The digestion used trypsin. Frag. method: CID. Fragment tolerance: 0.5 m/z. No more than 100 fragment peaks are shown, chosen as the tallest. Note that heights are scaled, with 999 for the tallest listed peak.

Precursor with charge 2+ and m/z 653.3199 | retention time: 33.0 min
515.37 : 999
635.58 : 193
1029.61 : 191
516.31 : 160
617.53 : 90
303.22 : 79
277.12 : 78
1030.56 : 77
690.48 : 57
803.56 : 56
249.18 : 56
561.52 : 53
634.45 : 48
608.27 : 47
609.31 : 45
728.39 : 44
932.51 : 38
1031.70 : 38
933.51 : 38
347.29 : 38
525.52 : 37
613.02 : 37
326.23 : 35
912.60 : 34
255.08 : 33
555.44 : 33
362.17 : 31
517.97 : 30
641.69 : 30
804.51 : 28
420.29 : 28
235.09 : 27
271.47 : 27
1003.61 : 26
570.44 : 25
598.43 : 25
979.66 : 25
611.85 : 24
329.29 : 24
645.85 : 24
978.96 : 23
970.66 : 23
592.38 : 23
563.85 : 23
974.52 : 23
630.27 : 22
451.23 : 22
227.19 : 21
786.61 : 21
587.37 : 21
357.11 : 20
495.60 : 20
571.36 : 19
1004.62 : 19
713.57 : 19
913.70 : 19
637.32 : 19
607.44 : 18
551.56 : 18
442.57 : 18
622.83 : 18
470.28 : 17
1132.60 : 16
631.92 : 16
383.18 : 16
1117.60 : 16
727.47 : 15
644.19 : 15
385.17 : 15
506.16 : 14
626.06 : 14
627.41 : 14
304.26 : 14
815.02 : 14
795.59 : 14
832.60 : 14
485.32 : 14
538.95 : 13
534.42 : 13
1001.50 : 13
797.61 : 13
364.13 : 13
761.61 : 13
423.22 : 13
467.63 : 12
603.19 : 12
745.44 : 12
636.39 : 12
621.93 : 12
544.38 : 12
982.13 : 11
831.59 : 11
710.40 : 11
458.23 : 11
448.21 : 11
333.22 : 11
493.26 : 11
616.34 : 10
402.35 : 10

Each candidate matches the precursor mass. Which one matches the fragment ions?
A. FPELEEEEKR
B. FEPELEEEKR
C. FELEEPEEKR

The answer is FEPELEEEKR, option B.

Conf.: almost certain
Labelled peaks: a2 at 249.18, b2 at 277.12, y2 at 303.22, y8(2+) at 515.37, y4 at 561.52, b5-18 at 598.43, y5 at 690.48, y6 at 803.56, y6+i at 804.51, y7 at 932.51, b8 at 1003.61, b8+i at 1004.62, y8 at 1029.61, y8+i at 1030.56